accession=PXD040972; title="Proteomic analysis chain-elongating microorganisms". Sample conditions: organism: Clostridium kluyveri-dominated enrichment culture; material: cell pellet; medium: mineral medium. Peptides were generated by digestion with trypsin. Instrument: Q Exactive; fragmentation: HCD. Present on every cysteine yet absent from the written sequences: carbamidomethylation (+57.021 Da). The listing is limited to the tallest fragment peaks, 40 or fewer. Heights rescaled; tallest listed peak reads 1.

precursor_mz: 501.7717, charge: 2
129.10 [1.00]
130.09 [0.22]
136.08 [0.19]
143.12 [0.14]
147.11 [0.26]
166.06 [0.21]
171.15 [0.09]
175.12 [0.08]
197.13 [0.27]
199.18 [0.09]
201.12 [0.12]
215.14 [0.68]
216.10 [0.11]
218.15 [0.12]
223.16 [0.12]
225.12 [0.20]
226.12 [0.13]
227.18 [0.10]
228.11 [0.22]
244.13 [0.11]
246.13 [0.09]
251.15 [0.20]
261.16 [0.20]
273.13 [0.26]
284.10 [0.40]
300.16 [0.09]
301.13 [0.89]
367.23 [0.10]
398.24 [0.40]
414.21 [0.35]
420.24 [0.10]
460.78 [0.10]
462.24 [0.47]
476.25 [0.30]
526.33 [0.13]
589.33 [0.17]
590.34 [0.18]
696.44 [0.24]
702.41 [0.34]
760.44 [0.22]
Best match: YHLISQNK [99%]
Molecular formula: C45H71N13O13; Calculated monoisotopic mass: 1001.5294 Da; Intensity explained: 45%; Backbone bonds with an ion: 6 of 7
Labelled peaks: 147.11: y_1 +K, 261.16: y_2 +N, 476.25: y_4 +SQ, 589.33: y_5 +I, 702.41: y_6 +L, 420.24: y_7^2+ +H, 301.13: b_2 +YH, 414.21: b_3 +L, 129.10: y_1-H2O, 130.09: y_1-NH3, 244.13: y_2-NH3, 273.13: a_2, 136.08: Imm-Y